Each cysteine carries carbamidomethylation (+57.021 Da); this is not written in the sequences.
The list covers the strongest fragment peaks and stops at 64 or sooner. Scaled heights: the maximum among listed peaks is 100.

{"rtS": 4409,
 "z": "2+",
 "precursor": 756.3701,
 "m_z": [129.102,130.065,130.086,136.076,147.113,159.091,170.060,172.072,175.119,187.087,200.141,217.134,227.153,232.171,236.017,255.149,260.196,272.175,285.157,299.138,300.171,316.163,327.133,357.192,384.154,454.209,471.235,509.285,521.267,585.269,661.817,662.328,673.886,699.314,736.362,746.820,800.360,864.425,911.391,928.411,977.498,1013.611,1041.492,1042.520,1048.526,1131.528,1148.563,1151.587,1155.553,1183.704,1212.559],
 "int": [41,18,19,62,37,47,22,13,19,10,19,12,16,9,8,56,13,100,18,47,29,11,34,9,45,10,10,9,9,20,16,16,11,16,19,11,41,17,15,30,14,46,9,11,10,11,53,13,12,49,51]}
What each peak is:
* 147.113 = y1
* 585.269 = y5
* 699.314 = y6
* 800.360 = y7
* 928.411 = y8
* 1041.492 = y9
* 1155.553 = y10
* 1212.559 = y11
* 300.171 = b2
* 357.192 = b3
* 471.235 = b4
* 1131.528 = b10
* 129.102 = y1-H2O
* 130.086 = y1-NH3
* 200.141 = y2-H2O
* 736.362 = y7-CH4SO
* 864.425 = y8-CH4SO
* 911.391 = y8-NH3
* 977.498 = y9-CH4SO
* 1148.563 = y11-CH4SO
* 454.209 = b4-NH3
* 272.175 = a2
* 172.072 = GN internal
* 285.157 = LGN internal
* 136.076 = imm(Y)
* 159.091 = imm(W)
Proposed sequence: WLGNLQTNGM[Oxidation]YAK
Conf.: near certain, 99%
Also possible: -
PTMs: oxidation on M10
Calculated mass: 1510.7238 Da
Intensity explained: 58%
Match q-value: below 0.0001
Source protein: Bifunctional cytochrome P450/NADPH--P450 reductase (BATR1942_01195, A0ABN3Z921)
Species: Bacillus atrophaeus
Order not fixed by the main ion series: W1-L2, G9-M10, Y11-A12

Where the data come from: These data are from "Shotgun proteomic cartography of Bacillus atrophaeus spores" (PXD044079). organism=Bacillus atrophaeus ATCC 9372. Conditions of this sample: strain: ATCC 9372; material: spores; extract: SDS-PAGE single band, trypsin digest. Proteins were digested with trypsin. Measured on Q Exactive HF.